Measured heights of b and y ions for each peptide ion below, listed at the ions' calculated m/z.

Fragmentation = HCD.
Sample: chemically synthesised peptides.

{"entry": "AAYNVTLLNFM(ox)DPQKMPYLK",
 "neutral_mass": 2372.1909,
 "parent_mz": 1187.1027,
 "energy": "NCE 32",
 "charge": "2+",
 "ions": [[147.113, 58, "y1"], [260.197, 140, "y2"], [306.145, 57, "b3"], [420.188, 331, "b4"], [423.260, 59, "y3"], [519.256, 317, "b5"], [520.313, 999, "y4"], [620.304, 152, "b6"], [651.353, 253, "y5"], [733.388, 192, "b7"], [779.448, 49, "y6"], [846.472, 159, "b8"], [1004.560, 625, "y8"], [1119.587, 53, "y9"], [1413.691, 41, "y11"], [1527.733, 136, "y12"]]}

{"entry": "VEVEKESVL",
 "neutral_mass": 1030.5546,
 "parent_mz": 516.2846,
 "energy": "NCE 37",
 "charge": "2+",
 "ions": [[132.102, 342, "y1"], [229.118, 999, "b2"], [231.170, 47, "y2"], [328.187, 91, "b3"], [447.245, 12, "y4"], [457.229, 53, "b4"], [575.340, 215, "y5"], [585.324, 26, "b5"], [704.383, 87, "y6"], [714.367, 55, "b6"], [801.399, 125, "b7"], [803.451, 119, "y7"], [932.494, 28, "y8"]]}

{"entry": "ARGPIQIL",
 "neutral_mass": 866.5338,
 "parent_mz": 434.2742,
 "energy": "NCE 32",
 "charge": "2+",
 "ions": [[132.102, 171, "y1"], [191.614, 8, "b4(2+)"], [228.146, 35, "b2"], [245.186, 120, "y2"], [248.156, 40, "b5(2+)"], [285.167, 21, "b3"], [312.185, 60, "b6(2+)"], [368.727, 7, "b7(2+)"], [382.220, 16, "b4"], [495.304, 440, "b5"], [623.362, 999, "b6"], [736.446, 99, "b7"]]}

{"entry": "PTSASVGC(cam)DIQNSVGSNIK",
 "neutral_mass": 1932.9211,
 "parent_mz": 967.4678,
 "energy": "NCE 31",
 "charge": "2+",
 "ions": [[147.113, 99, "y1"], [199.108, 184, "b2"], [260.197, 101, "y2"], [286.140, 169, "b3"], [357.177, 263, "b4"], [374.240, 89, "y3"], [444.209, 247, "b5"], [461.272, 105, "y4"], [518.293, 545, "y5"], [543.277, 114, "b6"], [600.299, 25, "b7"], [617.362, 154, "y6"], [704.394, 220, "y7"], [745.867, 36, "y14(2+)"], [760.329, 39, "b8"], [789.383, 35, "y15(2+)"], [818.437, 251, "y8"], [868.418, 31, "y17(2+)"], [875.356, 156, "b9"], [946.495, 252, "y9"], [988.440, 63, "b10"], [1059.579, 198, "y10"], [1116.499, 57, "b11"], [1174.606, 196, "y11"], [1230.542, 42, "b12"], [1334.637, 201, "y12"], [1391.658, 999, "y13"], [1416.642, 30, "b14"], [1490.727, 269, "y14"], [1560.696, 48, "b16"], [1577.759, 286, "y15"], [1648.796, 64, "y16"], [1735.828, 77, "y17"]]}

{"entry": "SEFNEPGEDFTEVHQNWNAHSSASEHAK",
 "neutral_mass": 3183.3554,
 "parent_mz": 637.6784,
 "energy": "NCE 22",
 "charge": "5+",
 "ions": [[147.113, 22, "y1"], [217.082, 246, "b2"], [364.150, 45, "b3"], [478.193, 107, "b4"], [571.283, 37, "y5"], [601.615, 87, "y16(3+)"], [607.236, 489, "b5"], [644.630, 160, "y17(3+)"], [662.805, 30, "y12(2+)"], [678.312, 771, "y18(3+)"], [727.335, 505, "y19(3+)"], [761.310, 74, "b7"], [765.677, 999, "y20(3+)"], [808.691, 281, "y21(3+)"], [816.385, 56, "y8"], [827.699, 253, "y22(3+)"], [852.385, 64, "y15(2+)"], [860.050, 280, "y23(3+)"], [1005.380, 75, "b9"]]}

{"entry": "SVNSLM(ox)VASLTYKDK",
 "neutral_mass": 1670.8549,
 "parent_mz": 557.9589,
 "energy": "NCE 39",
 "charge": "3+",
 "ions": [[147.113, 530, "y1"], [187.108, 917, "b2"], [262.140, 621, "y2"], [301.151, 136, "b3"], [388.183, 90, "b4"], [390.235, 703, "y3"], [427.735, 31, "y7(2+)"], [463.253, 43, "y8(2+)"], [501.267, 119, "b5"], [512.787, 31, "y9(2+)"], [553.298, 630, "y4"], [586.305, 97, "y10(2+)"], [648.302, 62, "b6"], [654.346, 752, "y5"], [767.430, 263, "y6"], [854.462, 799, "y7"], [925.499, 999, "y8"], [1024.567, 594, "y9"], [1171.603, 149, "y10"]]}

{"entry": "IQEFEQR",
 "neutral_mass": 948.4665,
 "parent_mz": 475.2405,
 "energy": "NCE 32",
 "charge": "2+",
 "ions": [[175.119, 94, "y1"], [242.150, 230, "b2"], [290.148, 45, "y4(2+)"], [303.178, 257, "y2"], [371.193, 37, "b3"], [418.698, 26, "y6(2+)"], [432.220, 105, "y3"], [579.289, 317, "y4"], [647.304, 2, "b5"], [708.331, 999, "y5"], [836.390, 313, "y6"]]}

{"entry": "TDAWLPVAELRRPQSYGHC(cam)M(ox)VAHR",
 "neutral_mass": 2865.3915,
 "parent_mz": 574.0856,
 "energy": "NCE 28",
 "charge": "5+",
 "ions": [[175.119, 131, "y1"], [217.082, 999, "b2"], [288.119, 312, "b3"], [312.178, 9, "y2"], [315.163, 9, "y5(2+)"], [383.215, 75, "y3"], [395.178, 158, "y6(2+)"], [474.198, 75, "b4"], [482.283, 66, "y4"], [574.309, 827, "b15(3+)"], [587.282, 37, "b5"], [628.646, 25, "y15(3+)"], [629.319, 73, "y5"], [693.357, 94, "b18(3+)"], [695.339, 22, "y17(3+)"], [728.362, 21, "y18(3+)"], [729.822, 25, "y12(2+)"], [760.713, 435, "y19(3+)"], [789.349, 40, "y6"], [798.407, 133, "y20(3+)"], [860.434, 19, "y21(3+)"]]}

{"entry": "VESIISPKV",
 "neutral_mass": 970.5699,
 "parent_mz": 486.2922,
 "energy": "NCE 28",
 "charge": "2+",
 "ions": [[118.086, 7, "y1"], [229.118, 481, "b2"], [246.181, 53, "y2"], [272.179, 5, "y5(2+)"], [316.150, 119, "b3"], [328.721, 2, "y6(2+)"], [343.234, 323, "y3"], [372.237, 2, "y7(2+)"], [427.753, 9, "b8(2+)"], [429.234, 33, "b4"], [430.266, 269, "y4"], [436.758, 4, "y8(2+)"], [542.318, 8, "b5"], [543.350, 246, "y5"], [629.350, 3, "b6"], [656.434, 91, "y6"], [743.466, 999, "y7"], [854.498, 64, "b8"], [872.509, 245, "y8"]]}

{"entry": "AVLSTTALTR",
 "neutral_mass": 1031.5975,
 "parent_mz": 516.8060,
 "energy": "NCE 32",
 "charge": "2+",
 "ions": [[171.113, 576, "b2"], [175.119, 40, "y1"], [276.167, 43, "y2"], [281.171, 13, "y5(2+)"], [284.197, 111, "b3"], [331.695, 17, "y6(2+)"], [371.229, 30, "b4"], [375.211, 2, "y7(2+)"], [389.251, 75, "y3"], [431.753, 14, "y8(2+)"], [460.288, 153, "y4"], [472.277, 15, "b5"], [481.287, 2, "y9(2+)"], [561.336, 262, "y5"], [644.361, 15, "b7"], [662.383, 401, "y6"], [749.415, 999, "y7"], [862.499, 866, "y8"], [961.568, 6, "y9"]]}

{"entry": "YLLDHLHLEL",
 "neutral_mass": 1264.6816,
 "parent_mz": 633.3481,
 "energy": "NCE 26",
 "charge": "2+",
 "ions": [[132.102, 36, "y1"], [261.145, 68, "y2"], [277.155, 388, "b2"], [374.229, 75, "y3"], [390.239, 42, "b3"], [446.737, 180, "b7(2+)"], [495.274, 261, "y8(2+)"], [503.279, 274, "b8(2+)"], [505.266, 55, "b4"], [511.287, 109, "y4"], [551.816, 179, "y9(2+)"], [567.801, 999, "b9(2+)"], [642.325, 55, "b5"], [755.409, 81, "b6"], [761.430, 102, "y6"], [876.457, 263, "y7"], [892.468, 288, "b7"], [989.541, 573, "y8"], [1005.552, 230, "b8"], [1102.625, 50, "y9"], [1134.594, 43, "b9"]]}